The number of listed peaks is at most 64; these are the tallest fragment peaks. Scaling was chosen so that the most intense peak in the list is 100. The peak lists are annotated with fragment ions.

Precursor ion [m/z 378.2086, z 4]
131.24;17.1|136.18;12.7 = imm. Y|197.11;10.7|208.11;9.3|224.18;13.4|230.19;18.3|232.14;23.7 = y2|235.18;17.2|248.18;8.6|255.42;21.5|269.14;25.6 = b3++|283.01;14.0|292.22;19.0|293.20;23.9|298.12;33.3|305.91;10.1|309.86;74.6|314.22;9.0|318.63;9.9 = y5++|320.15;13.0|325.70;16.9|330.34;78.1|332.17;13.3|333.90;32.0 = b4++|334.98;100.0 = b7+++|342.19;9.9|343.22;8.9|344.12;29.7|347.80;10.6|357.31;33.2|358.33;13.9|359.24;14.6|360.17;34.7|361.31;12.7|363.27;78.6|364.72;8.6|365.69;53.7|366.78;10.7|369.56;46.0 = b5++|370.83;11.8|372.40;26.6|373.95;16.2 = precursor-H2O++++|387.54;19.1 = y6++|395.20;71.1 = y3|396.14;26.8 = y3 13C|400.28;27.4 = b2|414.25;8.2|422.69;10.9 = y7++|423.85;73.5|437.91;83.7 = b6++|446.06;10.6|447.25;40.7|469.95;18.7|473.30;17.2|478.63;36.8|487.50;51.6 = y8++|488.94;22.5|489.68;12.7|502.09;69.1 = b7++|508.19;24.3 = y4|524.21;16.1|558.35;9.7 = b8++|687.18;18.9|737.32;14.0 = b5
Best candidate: [TMT6plex]-GLHEAHQLYGR [confident]
Elemental formula: C64[13C]4H105N20[15N]O18
Monoisotopic mass: 1508.8051 Da
Mass error: +0.1 ppm
Intensity explained: 39%
Cleavages seen: 8 of 10
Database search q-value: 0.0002
Protein: Glutathione hydrolase 7 (GGT7, Q9UJ14)
Protein positions: 238-248
Species: Homo sapiens
Order taken from the database: G1-L2, G10-R11

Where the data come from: The sample was prepared from Homo sapiens. Sample details: run type: fraction series; material: hiPSC-derived pancreatic endocrine cells and adult pancreatic islets (mixed in TMT pool); extract: basic pH reversed-phase peptide fraction. Proteins were subjected to digestion with trypsin. Note that the data were acquired on Orbitrap Fusion with CID fragmentation. Fragment m/z values are accurate only to about 0.5.